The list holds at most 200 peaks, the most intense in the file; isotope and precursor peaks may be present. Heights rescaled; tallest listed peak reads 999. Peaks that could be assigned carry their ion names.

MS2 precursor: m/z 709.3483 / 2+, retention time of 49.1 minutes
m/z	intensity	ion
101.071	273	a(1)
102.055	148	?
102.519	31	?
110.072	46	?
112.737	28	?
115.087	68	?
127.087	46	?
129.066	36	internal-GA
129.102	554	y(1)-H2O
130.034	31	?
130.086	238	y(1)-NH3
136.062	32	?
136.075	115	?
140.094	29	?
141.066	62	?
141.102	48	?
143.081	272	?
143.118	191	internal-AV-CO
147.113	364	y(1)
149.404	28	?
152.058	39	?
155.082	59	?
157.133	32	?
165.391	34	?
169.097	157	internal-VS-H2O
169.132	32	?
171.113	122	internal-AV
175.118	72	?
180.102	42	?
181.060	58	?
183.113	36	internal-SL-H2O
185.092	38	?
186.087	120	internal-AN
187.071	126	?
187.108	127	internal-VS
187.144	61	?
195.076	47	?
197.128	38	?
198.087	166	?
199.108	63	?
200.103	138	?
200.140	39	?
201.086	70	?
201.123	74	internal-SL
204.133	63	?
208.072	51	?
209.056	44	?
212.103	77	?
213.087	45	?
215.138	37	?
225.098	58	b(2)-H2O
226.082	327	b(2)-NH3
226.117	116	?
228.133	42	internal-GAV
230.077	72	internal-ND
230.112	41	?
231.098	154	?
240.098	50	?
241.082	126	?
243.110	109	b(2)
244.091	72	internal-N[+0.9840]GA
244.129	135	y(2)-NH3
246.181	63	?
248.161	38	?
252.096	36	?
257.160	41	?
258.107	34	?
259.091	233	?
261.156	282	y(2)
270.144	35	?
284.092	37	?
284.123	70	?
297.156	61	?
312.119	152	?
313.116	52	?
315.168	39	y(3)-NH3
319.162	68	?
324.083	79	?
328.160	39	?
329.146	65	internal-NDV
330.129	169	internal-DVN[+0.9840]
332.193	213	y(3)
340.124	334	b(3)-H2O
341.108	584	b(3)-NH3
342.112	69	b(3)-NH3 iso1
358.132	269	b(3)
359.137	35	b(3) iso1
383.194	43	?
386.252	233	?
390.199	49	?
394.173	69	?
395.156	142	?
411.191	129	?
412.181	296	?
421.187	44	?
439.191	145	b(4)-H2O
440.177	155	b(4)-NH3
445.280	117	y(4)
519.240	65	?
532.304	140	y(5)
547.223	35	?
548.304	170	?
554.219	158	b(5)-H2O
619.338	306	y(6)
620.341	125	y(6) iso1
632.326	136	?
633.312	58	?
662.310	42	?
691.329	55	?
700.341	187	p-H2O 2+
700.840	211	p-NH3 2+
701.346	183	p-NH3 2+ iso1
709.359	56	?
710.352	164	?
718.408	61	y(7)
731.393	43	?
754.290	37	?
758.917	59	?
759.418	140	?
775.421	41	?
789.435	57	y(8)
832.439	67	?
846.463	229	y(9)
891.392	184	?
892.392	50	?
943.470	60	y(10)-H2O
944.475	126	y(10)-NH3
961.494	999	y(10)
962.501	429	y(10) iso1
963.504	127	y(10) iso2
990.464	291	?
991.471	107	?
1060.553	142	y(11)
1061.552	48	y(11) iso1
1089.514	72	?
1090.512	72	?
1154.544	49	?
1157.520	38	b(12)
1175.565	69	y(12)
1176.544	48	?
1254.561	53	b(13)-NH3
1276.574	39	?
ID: QNDVN[+0.9840]GAVSSLANK (0.99)
Modified residues: deamidation on N5
Elemental formula: C57H96N18O24
Calculated monoisotopic mass: 1416.6845 Da
Matched intensity: 57%
Stretches of unproven order: Q1-N2

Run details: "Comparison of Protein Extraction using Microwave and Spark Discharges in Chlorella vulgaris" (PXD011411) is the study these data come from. The sample material stems from Chlorella vulgaris. Conditions of this sample: material: whole cells; treatment: spark discharge; extract: pellet; time: directly processed. Protease for the digest: trypsin. Note that the data were acquired on Q Exactive with HCD fragmentation.